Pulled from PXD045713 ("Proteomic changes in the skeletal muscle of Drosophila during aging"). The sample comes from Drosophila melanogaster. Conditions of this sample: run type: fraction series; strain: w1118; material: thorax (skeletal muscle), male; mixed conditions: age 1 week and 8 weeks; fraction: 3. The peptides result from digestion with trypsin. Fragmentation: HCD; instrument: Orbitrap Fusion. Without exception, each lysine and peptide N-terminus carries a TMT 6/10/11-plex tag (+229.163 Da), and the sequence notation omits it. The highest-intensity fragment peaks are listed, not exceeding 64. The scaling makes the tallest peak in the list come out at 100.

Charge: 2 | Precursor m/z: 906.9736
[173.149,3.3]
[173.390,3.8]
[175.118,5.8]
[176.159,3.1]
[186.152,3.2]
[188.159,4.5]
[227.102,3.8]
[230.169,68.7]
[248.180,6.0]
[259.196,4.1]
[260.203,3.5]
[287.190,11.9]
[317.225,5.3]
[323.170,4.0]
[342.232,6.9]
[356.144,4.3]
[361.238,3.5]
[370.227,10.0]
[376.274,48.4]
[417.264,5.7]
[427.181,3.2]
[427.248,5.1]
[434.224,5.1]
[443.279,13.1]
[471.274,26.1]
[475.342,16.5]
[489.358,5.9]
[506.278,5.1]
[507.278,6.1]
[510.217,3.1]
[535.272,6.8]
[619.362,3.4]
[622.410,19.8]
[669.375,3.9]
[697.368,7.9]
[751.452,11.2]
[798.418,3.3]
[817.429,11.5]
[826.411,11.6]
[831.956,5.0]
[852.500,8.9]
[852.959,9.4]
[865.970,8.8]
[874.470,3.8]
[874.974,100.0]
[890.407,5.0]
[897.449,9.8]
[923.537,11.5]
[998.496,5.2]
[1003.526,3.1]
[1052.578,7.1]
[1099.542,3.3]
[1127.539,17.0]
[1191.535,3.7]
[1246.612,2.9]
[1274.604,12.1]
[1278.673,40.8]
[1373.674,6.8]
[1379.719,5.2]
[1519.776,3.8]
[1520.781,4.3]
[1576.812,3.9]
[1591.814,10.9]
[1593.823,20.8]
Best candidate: GM(+15.99)TPEEATEFVK
Certainty: confident, 99%
Calculated mass: 1811.9381 Da; Precursor error: -3.0 ppm; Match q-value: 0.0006; Source protein: SD19268p (Dmel\CG8778, A1Z934); Location: 108-119; Residues whose order the peaks leave open: P4-E5
Peak annotations: 376.274 y1, 475.342 y2, 622.410 y3, 751.452 y4, 852.500 y5, 923.537 y6, 1052.578 y7, 1278.673 y9, 1379.719 y10, 287.190 b1, 434.224 b2, 535.272 b3, 890.407 b6, 1191.535 b9, 370.227 b2-CH4SO, 471.274 b3-CH4SO, 697.368 b5-CH4SO, 826.411 b6-CH4SO, 897.449 b7-CH4SO, 998.496 b8-CH4SO, 1127.539 b9-CH4SO, 1274.604 b10-CH4SO, 1373.674 b11-CH4SO, 259.196 a1, 507.278 a3, 874.974 parent-CH4SO++, 356.144 PEE internal, 427.181 PEEA internal, 230.169 whole tag